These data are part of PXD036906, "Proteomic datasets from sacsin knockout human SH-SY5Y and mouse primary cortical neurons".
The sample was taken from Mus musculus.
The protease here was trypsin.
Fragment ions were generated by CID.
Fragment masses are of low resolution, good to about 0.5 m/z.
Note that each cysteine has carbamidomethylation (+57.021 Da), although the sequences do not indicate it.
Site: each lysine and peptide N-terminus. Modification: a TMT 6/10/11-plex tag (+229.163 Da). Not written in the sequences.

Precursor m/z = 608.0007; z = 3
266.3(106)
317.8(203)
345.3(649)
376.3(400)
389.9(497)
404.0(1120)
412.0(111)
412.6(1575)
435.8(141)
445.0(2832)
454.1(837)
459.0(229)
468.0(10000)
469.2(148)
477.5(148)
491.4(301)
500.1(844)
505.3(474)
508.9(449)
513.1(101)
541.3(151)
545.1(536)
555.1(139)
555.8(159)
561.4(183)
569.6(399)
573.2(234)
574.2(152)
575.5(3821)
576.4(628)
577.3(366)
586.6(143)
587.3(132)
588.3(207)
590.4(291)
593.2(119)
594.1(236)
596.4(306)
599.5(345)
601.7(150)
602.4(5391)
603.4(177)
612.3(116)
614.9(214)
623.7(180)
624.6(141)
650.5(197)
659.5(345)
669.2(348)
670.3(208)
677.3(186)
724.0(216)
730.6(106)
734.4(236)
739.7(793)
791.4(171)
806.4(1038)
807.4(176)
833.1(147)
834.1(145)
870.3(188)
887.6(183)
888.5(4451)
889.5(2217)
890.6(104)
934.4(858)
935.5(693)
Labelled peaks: 376.3 [y1] | 505.3 [y2] | 734.4 [y5] | 888.5 [y7] | 445.0 [y7^2] | 508.9 [y8^2] | 345.3 [b1] | 669.2 [b5] | 806.4 [b6] | 404.0 [b6^2] | 934.4 [b7] | 468.0 [b7^2] | 545.1 [b9^2] | 573.2 [b10^2] | 724.0 [b13^2] | 500.1 [y8-18^2] | 602.4 [precursor-18^3] | 807.4 [b6 iso1] | 889.5 [y7 iso1]
Hits:
1. DPVAGHQPGGTAEK, probability 0.99
Modifications: only the fixed ones | Elemental formula: C73[13C]8H130N20[15N]2O25 | Calculated monoisotopic mass: 1820.9787 Da | Error: +0.9 ppm | Matched intensity: 66% | Backbone bonds with an ion: 8 of 13 | Protein: PDZ domain-containing protein 2 (Pdzd2, E9Q1M1) | Location: 1161-1174 | Taxon: Mus musculus | Measured neutral mass: 1820.980 Da | Order taken from the database: P2-G5, P8-G9, T11-A12